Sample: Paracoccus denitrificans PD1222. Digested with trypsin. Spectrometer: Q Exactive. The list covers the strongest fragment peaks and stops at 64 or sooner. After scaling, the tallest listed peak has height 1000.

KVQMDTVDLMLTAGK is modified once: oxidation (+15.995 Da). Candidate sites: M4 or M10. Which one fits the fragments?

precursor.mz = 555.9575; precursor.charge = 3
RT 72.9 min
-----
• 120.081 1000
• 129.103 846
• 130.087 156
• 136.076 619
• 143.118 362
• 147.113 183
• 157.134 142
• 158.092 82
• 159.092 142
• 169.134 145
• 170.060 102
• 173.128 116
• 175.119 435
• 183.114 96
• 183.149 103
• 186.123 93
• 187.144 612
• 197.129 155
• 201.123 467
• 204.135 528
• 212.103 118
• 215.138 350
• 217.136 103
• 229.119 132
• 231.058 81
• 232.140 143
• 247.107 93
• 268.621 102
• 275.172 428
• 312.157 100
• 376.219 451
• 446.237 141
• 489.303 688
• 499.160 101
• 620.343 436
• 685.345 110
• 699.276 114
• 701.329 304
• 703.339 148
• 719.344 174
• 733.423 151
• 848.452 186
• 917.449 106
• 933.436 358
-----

The peptide is KVQM[Oxidation]DTVDLMLTAGK, with the modification on M4. M4 accounts for y6+ at 620.343, y8+ at 848.452 and b8+ at 933.436, which M10 cannot do.

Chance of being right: 99%
Assigned peaks: y1-H2O+ = 129.103, y5+ = 489.303, y2+ = 204.135, y4+ = 376.219, y6+ = 620.343, y3+ = 275.172, b8+ = 933.436, b6-H2O+ = 701.329, y8+ = 848.452, y1+ = 147.113, b6+ = 719.344, y1-NH3+ = 130.087, y7+ = 733.423, y2-H2O+ = 186.123